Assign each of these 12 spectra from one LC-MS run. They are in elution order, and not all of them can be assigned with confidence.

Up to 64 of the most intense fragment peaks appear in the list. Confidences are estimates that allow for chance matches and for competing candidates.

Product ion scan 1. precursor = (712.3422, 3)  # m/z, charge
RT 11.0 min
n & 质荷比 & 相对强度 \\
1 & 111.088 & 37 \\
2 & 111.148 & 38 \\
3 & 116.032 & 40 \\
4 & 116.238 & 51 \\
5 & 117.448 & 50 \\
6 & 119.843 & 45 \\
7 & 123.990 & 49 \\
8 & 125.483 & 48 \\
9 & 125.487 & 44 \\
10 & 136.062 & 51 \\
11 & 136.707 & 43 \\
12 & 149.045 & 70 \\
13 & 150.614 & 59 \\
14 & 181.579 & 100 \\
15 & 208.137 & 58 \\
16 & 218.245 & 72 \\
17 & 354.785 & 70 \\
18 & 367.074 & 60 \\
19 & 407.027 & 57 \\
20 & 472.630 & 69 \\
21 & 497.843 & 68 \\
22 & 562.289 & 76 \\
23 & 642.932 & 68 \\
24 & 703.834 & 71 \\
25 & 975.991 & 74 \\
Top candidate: (+304.21)-C(+57.02)PNGDYC(+57.02)SNRRFQR isolated at M+1 [0.40]
Fragment assignments:
b2	562.289

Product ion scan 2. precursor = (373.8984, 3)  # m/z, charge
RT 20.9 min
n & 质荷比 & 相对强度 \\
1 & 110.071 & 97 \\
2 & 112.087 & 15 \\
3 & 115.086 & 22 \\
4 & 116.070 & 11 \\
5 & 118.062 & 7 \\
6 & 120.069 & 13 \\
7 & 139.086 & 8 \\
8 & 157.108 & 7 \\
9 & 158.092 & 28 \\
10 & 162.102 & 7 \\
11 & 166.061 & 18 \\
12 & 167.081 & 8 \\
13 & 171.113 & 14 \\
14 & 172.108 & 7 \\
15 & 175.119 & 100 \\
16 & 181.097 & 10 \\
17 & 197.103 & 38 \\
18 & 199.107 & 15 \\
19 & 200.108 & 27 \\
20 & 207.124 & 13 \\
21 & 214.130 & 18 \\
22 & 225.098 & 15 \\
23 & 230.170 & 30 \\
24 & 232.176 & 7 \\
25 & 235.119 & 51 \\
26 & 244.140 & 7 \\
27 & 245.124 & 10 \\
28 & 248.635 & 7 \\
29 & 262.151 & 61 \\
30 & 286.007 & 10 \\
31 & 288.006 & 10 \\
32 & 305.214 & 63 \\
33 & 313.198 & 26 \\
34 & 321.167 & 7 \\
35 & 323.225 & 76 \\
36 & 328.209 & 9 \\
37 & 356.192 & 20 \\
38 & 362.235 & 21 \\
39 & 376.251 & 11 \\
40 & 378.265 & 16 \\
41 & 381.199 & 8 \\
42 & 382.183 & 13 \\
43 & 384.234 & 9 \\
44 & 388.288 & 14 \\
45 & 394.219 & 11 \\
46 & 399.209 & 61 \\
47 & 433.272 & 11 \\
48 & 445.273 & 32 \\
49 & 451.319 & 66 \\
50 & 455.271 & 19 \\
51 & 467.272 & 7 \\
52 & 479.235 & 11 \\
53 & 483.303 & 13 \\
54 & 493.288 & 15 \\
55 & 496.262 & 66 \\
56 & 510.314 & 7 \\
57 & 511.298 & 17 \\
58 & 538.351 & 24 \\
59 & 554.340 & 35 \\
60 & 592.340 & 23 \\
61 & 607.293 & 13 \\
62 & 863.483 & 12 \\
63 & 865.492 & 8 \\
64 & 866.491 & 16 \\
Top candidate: VGRPTASK(+304.21) [0.70]
Fragment assignments:
y1	451.319
whole tag	305.214
b3	313.198
y2	538.351
b5	511.298
b5-H2O	493.288
R-NH3 immonium	112.087
a5	483.303
b2-H2O	139.086

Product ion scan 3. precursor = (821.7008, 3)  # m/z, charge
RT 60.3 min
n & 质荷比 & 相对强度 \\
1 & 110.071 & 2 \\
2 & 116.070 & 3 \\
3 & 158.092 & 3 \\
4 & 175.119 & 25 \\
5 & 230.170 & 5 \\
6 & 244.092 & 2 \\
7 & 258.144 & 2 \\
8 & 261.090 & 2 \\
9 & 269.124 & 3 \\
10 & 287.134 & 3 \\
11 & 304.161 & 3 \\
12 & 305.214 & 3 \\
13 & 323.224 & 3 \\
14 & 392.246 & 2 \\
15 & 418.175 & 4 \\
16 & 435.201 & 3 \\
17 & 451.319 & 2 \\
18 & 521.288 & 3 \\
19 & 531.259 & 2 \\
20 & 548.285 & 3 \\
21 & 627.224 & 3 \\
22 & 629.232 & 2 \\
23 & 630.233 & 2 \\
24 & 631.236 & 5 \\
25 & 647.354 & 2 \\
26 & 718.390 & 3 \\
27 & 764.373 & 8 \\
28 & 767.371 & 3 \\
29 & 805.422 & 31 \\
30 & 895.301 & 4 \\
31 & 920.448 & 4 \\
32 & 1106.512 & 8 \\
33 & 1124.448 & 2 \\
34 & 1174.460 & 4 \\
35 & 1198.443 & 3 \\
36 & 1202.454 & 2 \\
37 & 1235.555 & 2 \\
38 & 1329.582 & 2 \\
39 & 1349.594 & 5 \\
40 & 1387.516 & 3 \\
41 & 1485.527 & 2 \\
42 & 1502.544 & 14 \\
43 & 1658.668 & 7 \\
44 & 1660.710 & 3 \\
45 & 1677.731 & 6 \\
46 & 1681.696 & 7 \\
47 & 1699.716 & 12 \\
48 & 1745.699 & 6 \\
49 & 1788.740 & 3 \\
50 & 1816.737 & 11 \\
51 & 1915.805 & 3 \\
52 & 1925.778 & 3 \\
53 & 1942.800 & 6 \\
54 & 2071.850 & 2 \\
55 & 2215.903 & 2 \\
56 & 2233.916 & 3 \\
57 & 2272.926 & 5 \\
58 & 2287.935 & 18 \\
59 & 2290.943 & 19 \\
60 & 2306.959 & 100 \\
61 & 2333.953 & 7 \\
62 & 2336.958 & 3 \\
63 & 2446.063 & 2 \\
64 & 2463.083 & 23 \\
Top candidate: (+304.21)-SEQDQAENEGEDSAVLMER with a sodium ion in place of a proton (+21.982 Da) (unlocalised) [0.90]
Fragment assignments:
y7	805.422
y1	175.119
prec	2463.083
y15	1699.716
b14	1816.737
y10	1106.512
b4	764.373
b12	1658.668
y15-H2O	1681.696
y17	1942.800
b13	1745.699
y12	1349.594
y3-NH3	418.175
y8	920.448
b15	1915.805
y6	718.390
whole tag	305.214
a14	1788.740
y2	304.161
b2	521.288
y17-NH3	1925.778
y2-NH3	287.134
y4	548.285
y1-NH3	158.092
y3	435.201
b1	392.246
int SAV	258.144
y18	2071.850
y4-NH3	531.259
y5	647.354
y11	1235.555

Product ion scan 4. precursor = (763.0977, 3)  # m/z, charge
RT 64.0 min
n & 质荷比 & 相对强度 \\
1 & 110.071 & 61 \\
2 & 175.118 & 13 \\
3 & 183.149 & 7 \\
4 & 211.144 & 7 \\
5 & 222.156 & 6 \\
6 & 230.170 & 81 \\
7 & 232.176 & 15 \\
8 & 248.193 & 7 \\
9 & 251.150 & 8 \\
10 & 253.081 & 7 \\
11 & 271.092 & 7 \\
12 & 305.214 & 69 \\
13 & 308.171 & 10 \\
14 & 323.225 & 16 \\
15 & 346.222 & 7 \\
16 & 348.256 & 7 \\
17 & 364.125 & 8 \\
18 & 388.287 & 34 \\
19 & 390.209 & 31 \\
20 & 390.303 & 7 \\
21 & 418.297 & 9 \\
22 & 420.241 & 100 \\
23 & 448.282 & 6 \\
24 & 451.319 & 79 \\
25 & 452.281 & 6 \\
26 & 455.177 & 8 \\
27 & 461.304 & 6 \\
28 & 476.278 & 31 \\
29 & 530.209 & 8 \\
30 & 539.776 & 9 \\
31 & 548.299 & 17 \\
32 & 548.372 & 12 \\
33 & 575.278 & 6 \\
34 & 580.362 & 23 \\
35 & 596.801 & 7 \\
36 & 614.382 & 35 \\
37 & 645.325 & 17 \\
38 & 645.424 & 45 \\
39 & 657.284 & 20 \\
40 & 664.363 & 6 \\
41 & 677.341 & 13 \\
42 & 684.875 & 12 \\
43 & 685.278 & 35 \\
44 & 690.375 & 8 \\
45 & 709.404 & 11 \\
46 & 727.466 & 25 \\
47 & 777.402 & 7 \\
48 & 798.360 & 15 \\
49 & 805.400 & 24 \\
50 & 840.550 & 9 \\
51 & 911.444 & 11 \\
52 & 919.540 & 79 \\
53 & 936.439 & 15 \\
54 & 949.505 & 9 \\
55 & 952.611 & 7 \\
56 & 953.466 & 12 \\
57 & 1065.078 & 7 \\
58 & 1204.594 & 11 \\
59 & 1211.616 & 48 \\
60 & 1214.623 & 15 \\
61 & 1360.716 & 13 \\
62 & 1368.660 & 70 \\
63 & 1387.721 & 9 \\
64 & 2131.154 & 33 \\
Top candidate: (+304.21)-N(+0.98)QEQMK(+304.21)PLEEK(+304.21) [0.99]
Fragment assignments:
b1	420.241
y1	451.319
y5	919.540
whole tag	305.214
b4	805.400
y2	580.362
b2	548.299
b5	936.439
b3	677.341
b6^2+	684.875
y3	709.404
a4	777.402

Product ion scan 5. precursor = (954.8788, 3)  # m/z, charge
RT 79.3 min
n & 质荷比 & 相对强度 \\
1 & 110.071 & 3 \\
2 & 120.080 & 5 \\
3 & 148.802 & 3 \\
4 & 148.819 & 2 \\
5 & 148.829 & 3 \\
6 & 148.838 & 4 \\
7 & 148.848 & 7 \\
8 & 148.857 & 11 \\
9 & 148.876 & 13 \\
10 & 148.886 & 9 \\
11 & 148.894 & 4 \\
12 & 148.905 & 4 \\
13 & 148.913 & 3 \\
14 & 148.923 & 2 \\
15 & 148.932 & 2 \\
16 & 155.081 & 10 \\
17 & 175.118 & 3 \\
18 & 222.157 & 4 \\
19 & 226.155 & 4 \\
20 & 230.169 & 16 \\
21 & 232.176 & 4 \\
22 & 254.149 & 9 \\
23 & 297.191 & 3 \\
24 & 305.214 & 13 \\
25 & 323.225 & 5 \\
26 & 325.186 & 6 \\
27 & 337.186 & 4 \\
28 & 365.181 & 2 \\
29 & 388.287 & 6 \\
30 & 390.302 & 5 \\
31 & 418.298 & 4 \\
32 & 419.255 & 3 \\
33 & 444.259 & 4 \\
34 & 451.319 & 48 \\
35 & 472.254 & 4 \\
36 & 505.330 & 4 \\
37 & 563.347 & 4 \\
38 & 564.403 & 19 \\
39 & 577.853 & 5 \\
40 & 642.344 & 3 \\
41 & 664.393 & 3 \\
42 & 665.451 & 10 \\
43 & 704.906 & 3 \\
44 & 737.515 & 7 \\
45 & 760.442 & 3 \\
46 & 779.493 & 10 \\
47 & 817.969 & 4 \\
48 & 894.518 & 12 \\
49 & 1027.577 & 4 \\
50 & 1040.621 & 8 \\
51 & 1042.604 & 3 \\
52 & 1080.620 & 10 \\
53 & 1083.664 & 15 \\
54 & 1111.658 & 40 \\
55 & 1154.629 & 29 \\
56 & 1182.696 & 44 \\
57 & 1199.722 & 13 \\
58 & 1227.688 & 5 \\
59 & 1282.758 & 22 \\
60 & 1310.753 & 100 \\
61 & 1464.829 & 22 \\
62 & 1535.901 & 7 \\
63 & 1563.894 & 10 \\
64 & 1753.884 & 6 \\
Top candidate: (+304.21)-K(+304.21)ESSAAQPGVAFSVDNTIK(+304.21) isolated at M+1 [0.99]
Fragment assignments:
b7	1310.753
y1	451.319
b6	1182.696
b5	1111.658
a7	1282.758
b9	1464.829
y2	564.403
a5	1083.664
whole tag	305.214
y5	894.518
y4	779.493
int PG	155.081
b10	1563.894
y3	665.451
y7	1080.620
int PGV	254.149
b4	1040.621
a10	1535.901
b1	737.515
int PGVA	325.186
y8	1227.688
F immonium	120.080
b11^2+	817.969
int PGVAF	472.254

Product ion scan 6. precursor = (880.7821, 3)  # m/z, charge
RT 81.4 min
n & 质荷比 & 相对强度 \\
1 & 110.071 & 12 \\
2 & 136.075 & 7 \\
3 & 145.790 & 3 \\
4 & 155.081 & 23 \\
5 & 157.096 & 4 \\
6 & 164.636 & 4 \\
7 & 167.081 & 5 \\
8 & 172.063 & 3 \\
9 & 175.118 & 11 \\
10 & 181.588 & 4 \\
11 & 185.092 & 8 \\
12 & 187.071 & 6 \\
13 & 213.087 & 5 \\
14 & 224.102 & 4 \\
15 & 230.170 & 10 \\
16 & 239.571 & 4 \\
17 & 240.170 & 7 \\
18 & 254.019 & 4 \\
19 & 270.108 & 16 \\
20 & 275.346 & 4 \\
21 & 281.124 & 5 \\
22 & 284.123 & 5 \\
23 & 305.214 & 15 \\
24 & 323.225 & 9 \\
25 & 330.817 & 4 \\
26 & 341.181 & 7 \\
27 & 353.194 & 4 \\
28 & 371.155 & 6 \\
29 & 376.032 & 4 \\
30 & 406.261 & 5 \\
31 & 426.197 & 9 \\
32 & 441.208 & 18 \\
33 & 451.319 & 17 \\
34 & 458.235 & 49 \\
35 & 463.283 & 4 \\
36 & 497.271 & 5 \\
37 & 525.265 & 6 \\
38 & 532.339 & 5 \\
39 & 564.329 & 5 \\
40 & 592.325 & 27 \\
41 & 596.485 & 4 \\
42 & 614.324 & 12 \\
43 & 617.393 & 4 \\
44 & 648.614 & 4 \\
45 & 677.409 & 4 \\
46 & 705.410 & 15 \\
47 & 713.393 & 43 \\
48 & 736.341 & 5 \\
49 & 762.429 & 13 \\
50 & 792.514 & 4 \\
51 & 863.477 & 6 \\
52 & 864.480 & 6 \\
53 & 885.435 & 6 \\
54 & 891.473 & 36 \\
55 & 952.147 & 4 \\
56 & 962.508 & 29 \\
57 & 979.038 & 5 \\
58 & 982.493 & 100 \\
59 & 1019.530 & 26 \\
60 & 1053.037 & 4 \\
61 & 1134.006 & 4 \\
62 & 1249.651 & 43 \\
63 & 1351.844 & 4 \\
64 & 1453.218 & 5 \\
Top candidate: (+304.21)-TGELGEAGPSGEPGIPGDVGVPGER isolated at M+2 [0.99]
Fragment assignments:
y10	982.493
y4	458.235
y7	713.393
y13	1249.651
b6	891.473
b7	962.508
b3	592.325
b8	1019.530
int GP	155.081
y4-NH3	441.208
int PGD	270.108
whole tag	305.214
b4	705.410
b5	762.429
y6	614.324
y1	175.118
int PGDVG	426.197
int PS	185.092
int PSGE	371.155
y9	885.435
a6 iso1	864.480
int PGDVGV	525.265
int GE	187.071
a6	863.477
b1	406.261
int PS-H2O	167.081
int GEP	284.123
a3	564.329
b2	463.283
int VG	157.096

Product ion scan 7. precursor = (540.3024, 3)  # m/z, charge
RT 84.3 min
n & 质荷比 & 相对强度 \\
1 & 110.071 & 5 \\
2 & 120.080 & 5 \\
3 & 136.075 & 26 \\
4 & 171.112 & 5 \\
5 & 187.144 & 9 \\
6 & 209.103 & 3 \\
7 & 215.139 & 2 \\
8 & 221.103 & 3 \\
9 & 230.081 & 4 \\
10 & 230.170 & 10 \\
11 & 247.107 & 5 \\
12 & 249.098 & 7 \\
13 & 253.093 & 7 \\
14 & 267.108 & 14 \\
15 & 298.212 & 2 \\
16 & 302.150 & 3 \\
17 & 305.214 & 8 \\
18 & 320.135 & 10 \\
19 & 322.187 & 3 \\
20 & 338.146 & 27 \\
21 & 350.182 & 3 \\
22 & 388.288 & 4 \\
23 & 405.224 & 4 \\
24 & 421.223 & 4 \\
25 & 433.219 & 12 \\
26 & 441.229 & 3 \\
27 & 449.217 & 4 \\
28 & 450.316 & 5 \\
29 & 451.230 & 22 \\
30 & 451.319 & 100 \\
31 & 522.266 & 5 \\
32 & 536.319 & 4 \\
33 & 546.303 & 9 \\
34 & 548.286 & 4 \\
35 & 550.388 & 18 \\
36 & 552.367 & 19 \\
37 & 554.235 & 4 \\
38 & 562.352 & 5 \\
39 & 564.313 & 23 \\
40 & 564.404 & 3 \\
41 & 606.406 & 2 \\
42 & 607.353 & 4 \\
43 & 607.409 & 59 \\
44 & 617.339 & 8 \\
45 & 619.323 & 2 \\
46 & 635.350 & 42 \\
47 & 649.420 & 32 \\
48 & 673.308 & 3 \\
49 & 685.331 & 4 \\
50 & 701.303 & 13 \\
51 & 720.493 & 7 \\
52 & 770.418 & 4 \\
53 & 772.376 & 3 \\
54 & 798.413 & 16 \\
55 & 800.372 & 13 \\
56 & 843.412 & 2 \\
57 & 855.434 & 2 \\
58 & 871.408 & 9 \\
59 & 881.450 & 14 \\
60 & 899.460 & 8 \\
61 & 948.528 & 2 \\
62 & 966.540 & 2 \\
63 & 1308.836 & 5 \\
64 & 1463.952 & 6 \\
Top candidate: DHPFGFVAVPTK(+304.21) [0.99]
Fragment assignments:
y1	451.319
y3	649.420
y2	552.367
b7	800.372
b6	701.303
b8	871.408
whole tag	305.214
b2	253.093
F immonium	120.080
H immonium	110.071
b5	554.235
int PFGF	449.217
int PFGFV	548.286
int PFG	302.150
a7	772.376
a6	673.308
a8	843.412
int PFGFVA	619.323

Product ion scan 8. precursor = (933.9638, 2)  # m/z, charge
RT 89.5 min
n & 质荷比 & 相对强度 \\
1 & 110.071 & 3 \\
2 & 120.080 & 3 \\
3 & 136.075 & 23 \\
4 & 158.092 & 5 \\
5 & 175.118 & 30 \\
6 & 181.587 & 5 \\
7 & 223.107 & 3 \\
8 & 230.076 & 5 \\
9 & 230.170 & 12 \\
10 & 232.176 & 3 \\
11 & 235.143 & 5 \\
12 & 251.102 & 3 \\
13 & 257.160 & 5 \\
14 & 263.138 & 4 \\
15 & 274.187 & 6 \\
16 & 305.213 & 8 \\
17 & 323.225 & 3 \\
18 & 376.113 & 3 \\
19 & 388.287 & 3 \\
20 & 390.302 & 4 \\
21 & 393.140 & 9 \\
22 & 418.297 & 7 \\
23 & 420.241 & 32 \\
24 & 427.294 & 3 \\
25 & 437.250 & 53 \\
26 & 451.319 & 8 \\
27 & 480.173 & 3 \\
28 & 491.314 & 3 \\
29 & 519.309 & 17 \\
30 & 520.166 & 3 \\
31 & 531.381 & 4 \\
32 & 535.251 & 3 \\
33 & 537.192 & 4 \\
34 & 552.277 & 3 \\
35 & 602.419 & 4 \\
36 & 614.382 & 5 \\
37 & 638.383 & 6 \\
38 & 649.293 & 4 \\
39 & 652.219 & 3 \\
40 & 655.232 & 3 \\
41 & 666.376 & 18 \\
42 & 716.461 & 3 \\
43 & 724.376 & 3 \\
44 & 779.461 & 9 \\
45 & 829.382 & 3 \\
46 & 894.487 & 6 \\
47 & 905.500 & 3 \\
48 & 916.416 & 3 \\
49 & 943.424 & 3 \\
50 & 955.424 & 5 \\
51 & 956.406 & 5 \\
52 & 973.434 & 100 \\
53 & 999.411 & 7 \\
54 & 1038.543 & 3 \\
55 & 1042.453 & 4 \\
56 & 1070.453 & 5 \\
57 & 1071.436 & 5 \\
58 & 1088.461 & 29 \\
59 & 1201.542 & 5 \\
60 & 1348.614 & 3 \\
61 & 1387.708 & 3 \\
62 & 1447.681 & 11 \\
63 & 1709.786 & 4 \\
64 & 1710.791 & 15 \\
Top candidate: (+304.21)-DVFLN(+0.98)GSYNDYVR [0.99]
Fragment assignments:
y8	973.434
y3	437.250
b1	420.241
y1	175.118
y9	1088.461
Y immonium	136.075
b3	666.376
b2	519.309
y12	1447.681
int YND	393.140
b4	779.461
whole tag	305.213
b5	894.487
y2	274.187
a3	638.383
y1-NH3	158.092
int YV-CO	235.143
y2-NH3	257.160
y8-H2O	955.424
y8-NH3	956.406
y10	1201.542
int ND	230.076
y9-H2O	1070.453
y9-NH3	1071.436
y5-NH3	649.293
int YV	263.138
a2	491.314
y4-NH3	535.251
y11	1348.614
y4	552.277
b7	1038.543
int SY	251.102
F immonium	120.080
y6	829.382
int SYND	480.173
y7	916.416
int SY-CO	223.107

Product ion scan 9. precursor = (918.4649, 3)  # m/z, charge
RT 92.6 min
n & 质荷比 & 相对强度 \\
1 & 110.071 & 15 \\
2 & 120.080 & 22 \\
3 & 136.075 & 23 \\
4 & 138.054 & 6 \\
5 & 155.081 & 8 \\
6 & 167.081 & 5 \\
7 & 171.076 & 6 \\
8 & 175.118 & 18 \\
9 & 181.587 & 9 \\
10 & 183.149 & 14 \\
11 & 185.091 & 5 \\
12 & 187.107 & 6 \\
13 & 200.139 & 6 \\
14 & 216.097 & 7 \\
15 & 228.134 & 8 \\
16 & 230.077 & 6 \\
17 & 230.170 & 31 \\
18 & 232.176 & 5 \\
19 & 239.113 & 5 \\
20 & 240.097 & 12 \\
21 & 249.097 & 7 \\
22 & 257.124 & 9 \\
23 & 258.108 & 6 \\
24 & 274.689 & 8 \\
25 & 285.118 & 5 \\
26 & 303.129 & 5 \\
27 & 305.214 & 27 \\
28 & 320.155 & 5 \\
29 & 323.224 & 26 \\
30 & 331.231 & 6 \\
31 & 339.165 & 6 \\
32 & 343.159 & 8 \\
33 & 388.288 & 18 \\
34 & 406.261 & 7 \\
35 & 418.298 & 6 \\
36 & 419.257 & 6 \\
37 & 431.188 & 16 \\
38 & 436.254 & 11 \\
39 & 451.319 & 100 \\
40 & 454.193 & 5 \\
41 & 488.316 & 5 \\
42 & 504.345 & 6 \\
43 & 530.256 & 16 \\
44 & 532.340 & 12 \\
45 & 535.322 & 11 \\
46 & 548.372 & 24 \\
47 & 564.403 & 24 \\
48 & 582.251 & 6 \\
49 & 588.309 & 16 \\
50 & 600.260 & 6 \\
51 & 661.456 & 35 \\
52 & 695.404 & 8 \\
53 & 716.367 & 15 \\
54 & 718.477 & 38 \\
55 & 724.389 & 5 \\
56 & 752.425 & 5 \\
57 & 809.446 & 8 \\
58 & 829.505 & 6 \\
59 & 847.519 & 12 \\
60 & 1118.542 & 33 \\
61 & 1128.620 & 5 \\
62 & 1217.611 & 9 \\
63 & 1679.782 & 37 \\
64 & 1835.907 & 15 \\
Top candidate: SSQQVVEQDNLFDVSTEEGPIK(+304.21) [0.90]
Fragment assignments:
y1	451.319
y4	718.477
y3	661.456
whole tag	305.214
y2	564.403
F immonium	120.080
b5	530.256
b4	431.188
y5	847.519
y19-NH3^2+	1217.611
int DNL	343.159
y5-H2O	829.505
y3^2+	331.231
b3-H2O	285.118
b3	303.129

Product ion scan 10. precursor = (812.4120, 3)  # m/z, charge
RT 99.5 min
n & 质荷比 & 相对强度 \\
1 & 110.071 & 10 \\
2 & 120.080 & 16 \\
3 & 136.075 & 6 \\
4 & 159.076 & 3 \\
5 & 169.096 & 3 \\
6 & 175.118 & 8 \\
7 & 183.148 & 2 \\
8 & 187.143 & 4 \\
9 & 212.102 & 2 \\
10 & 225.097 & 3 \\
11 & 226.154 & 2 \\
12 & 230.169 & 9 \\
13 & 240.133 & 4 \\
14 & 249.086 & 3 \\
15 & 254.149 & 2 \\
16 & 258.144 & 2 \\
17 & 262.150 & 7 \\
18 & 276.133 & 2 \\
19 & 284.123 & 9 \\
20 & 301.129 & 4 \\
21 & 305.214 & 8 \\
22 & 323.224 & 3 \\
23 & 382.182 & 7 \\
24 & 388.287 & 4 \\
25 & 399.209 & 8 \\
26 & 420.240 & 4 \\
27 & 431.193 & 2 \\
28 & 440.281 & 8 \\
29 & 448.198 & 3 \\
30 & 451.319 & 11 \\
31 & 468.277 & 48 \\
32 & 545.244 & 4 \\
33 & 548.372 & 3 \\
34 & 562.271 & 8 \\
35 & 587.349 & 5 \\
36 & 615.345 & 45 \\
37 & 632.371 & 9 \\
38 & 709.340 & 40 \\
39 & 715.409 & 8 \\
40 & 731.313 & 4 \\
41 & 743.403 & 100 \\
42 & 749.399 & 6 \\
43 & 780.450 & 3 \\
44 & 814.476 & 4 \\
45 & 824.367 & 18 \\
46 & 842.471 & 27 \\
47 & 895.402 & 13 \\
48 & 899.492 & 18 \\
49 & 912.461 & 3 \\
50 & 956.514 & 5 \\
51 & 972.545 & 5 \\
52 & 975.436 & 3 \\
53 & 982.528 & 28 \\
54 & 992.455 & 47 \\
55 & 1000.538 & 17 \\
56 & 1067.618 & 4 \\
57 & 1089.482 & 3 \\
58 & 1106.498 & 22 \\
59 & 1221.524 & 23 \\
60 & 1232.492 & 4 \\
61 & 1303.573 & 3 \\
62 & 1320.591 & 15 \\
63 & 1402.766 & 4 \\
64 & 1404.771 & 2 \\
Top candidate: (+304.21)-YFQVGTIVDNPADFYHSR isolated at M+2 [0.99]
Fragment assignments:
b3	743.403
b1	468.277
y8	992.455
b2	615.345
y5	709.340
b6-H2O	982.528
b4	842.471
y10	1221.524
y9	1106.498
y6	824.367
b5	899.492
b6	1000.538
F immonium	120.080
y11	1320.591
y7	895.402
H immonium	110.071
int PAD	284.123
whole tag	305.214
y4	562.271
a3	715.409
y1	175.118
a1	440.281
y3	399.209
y3-NH3	382.182
y2	262.150
Y immonium	136.075
a2	587.349
a6	972.545
int YH	301.129
a4	814.476
int VGT-H2O	240.133
y4-NH3	545.244
int PADFYH	731.313
y8-NH3	975.436
y11-NH3	1303.573
int GT	159.076
int PA	169.096
int FYH	448.198
int HS	225.097
int FQ	276.133
int VGT	258.144
int PADF	431.193
int NP	212.102

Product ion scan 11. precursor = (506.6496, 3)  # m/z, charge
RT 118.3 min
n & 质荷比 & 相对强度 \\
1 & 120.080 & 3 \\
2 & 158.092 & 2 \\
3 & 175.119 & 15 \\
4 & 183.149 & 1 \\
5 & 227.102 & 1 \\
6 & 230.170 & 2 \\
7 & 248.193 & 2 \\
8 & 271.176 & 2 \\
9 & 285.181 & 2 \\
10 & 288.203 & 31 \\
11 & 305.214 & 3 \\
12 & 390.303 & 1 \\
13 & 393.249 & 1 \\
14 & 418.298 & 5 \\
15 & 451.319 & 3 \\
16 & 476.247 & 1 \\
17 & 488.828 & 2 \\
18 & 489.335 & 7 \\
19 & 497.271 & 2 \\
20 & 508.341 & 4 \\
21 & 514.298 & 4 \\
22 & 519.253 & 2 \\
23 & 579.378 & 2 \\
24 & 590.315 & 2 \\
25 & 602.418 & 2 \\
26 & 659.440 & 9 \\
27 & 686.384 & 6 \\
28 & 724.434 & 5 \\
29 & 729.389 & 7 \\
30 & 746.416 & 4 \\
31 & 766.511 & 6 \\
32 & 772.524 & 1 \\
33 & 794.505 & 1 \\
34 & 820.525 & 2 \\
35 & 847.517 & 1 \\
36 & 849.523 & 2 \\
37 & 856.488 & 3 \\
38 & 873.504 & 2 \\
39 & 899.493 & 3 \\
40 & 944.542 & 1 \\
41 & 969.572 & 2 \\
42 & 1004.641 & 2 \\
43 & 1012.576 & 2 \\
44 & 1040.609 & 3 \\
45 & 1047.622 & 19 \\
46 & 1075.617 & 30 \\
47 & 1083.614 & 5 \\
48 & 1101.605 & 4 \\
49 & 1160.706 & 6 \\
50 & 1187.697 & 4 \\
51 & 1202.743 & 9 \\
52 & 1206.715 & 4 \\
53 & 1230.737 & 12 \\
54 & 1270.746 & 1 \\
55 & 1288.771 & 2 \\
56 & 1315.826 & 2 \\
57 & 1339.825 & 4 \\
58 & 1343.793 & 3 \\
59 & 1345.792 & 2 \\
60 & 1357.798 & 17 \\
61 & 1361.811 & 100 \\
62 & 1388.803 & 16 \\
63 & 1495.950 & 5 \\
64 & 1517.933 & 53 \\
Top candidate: unidentified

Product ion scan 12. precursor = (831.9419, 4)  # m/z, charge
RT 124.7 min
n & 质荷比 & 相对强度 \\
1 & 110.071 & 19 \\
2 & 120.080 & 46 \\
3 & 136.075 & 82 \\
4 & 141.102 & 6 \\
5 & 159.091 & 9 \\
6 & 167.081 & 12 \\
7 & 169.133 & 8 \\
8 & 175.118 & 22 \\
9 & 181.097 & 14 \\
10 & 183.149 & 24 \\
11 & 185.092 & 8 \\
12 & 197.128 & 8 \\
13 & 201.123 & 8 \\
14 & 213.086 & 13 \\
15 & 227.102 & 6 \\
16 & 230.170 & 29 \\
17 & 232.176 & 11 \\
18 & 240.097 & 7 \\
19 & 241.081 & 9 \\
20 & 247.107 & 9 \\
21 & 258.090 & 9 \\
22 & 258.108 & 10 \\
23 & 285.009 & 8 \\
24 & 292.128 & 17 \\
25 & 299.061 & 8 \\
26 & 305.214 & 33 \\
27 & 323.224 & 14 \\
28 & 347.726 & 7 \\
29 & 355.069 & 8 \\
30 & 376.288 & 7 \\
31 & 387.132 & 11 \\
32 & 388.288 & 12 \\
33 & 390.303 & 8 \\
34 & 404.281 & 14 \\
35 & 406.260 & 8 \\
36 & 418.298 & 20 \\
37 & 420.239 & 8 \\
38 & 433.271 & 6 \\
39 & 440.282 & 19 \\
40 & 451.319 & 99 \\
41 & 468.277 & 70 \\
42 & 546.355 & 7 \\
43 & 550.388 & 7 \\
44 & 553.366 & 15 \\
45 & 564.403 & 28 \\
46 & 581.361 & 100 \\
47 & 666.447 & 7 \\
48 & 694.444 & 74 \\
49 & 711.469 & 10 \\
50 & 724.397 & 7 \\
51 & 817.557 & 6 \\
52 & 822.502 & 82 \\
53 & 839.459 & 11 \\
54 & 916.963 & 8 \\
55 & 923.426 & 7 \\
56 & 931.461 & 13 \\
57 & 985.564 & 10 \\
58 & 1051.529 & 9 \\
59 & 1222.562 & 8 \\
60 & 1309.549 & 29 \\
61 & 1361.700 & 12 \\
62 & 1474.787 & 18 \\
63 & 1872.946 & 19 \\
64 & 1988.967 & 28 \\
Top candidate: (+304.21)-YLLQYQEPIPC(+57.02)EQLVTALC(+57.02)DIK(+304.21) with a sodium ion in place of a proton (+21.982 Da); the site is not settled [0.90]
Fragment assignments:
b2	581.361
y1	451.319
Y immonium	136.075
b4	822.502
b3	694.444
b1	468.277
whole tag	305.214
b13	1988.967
y2	564.403
a1	440.282
b9	1474.787
int QY	292.128
a2	553.366
b8	1361.700
int PC(+57.02)E	387.132
y4	839.459
int EQ	258.108
b5	985.564
int PC(+57.02)	258.090
int VT	201.123
int EQ-H2O	240.097
a3	666.447

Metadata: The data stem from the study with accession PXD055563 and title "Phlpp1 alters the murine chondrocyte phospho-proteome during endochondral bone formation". The specimen is from Mus musculus. For digestion, trypsin was used. Spectra were acquired on Orbitrap Fusion Lumos.